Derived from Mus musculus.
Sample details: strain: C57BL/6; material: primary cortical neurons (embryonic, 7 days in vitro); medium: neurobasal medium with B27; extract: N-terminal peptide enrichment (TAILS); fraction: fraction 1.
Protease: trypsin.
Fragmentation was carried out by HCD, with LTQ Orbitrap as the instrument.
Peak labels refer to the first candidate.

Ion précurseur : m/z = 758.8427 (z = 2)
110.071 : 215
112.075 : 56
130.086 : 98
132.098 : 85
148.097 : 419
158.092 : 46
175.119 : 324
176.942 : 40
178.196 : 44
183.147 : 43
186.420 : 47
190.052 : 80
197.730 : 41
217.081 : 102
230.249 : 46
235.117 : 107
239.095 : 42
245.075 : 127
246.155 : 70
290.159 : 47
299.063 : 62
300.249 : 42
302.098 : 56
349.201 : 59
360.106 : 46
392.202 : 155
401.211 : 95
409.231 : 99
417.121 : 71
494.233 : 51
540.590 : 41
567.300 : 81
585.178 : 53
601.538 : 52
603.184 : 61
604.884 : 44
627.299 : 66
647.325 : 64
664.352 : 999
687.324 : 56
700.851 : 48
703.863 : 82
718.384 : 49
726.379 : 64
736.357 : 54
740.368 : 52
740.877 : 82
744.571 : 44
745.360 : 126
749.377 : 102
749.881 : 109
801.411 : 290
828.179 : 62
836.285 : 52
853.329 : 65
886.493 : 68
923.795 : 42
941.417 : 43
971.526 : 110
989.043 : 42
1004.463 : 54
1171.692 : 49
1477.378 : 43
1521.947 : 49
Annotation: 664.352 -> y6; 175.119 -> y1; 801.411 -> y7; 110.071 -> imm H; 392.202 -> y3-NH3; 245.075 -> b2; 971.526 -> y9; 235.117 -> internal HP; 217.081 -> a2; 409.231 -> y3; 401.211 -> y7 2+; 567.300 -> y5; 417.121 -> b4; 853.329 -> b8; 647.325 -> y6-NH3; 603.184 -> b6; 302.098 -> internal EDG; 585.178 -> b6-H2O; 158.092 -> y1-NH3; 360.106 -> b3
Interpretation: DEDGEGIHPSAPHR (near certain)
PTMs: none
Chemical formula: C62H93N21O24
Calculated monoisotopic mass: 1515.6702 Da
Share of listed intensity explained: 52%
Protein match: Sorting nexin-27 (Snx27, Q3UHD6)
Organism: Mus musculus
Precursor neutral mass: 1515.671 Da
Cleavage: one end was not made by the enzyme